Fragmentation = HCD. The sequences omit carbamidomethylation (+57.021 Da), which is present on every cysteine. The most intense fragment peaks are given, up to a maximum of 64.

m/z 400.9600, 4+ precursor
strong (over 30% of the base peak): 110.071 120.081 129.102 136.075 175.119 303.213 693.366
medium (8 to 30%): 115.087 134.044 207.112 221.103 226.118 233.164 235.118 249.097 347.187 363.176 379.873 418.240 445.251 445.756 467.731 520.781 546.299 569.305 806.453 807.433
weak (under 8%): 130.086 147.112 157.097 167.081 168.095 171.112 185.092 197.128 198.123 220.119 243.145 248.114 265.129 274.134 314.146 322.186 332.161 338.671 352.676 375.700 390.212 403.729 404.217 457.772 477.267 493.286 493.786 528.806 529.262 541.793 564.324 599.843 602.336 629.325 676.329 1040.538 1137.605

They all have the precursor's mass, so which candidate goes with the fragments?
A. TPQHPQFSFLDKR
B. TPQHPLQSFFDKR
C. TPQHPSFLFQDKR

TPQHPSFLFQDKR, listed as C.

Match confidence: almost certain
Ion assignments: 110.07 Imm-H; 120.08 Imm-F; 157.10 PS-CO internal; 167.08 PS-H2O internal; 171.11 a2; 175.12 y1; 185.09 PS internal; 198.12 PQ-CO internal; 226.12 PQ internal; 235.12 HP internal; 303.21 y2; 332.16 PSF internal; 338.67 y5-NH3++; 347.19 y5++; 363.18 PQH internal; 375.70 y12++++; 379.87 y9+++; 403.73 y6++; 418.24 y3; 477.27 y7++; 520.78 y8++; 546.30 y4; 569.31 y9++; 629.33 y10-NH3++; 693.37 y5; 806.45 y6; 1137.61 y9